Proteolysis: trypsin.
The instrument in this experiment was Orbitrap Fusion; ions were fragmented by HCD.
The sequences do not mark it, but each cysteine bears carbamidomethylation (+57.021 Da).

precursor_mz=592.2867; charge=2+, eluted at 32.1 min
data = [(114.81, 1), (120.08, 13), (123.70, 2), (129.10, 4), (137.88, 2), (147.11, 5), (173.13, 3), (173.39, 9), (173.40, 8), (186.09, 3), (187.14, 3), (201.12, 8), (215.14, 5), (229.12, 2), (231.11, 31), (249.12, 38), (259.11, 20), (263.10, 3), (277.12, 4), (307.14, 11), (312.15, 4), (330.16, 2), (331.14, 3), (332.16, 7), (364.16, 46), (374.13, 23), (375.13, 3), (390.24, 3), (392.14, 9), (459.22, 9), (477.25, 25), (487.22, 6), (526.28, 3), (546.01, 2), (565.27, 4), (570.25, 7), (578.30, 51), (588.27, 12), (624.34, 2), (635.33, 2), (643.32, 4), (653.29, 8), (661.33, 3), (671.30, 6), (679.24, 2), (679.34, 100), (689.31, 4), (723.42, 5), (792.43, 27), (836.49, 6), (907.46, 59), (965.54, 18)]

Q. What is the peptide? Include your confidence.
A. EFDLTTIGCK (near certain)

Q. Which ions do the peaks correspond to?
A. y1 +K = 147.11, y2 +C = 307.14, y3 +G = 364.16, y4 +I = 477.25, y5 +T = 578.30, y6 +T = 679.34, y7 +L = 792.43, y8 +D = 907.46, b2 +EF = 277.12, b3 +D = 392.14, y1-H2O = 129.10, y6-H2O = 661.33, b2-H2O = 259.11, b3-H2O = 374.13, b4-H2O = 487.22, b5-H2O = 588.27, b6-H2O = 689.31, a2 = 249.12, LT-CO internal = 187.14, DL-CO internal = 201.12, LT internal = 215.14, DL internal = 229.12, FD internal = 263.10, DLT-H2O internal = 312.15, DLT internal = 330.16, IGC internal = 331.14, immonium F = 120.08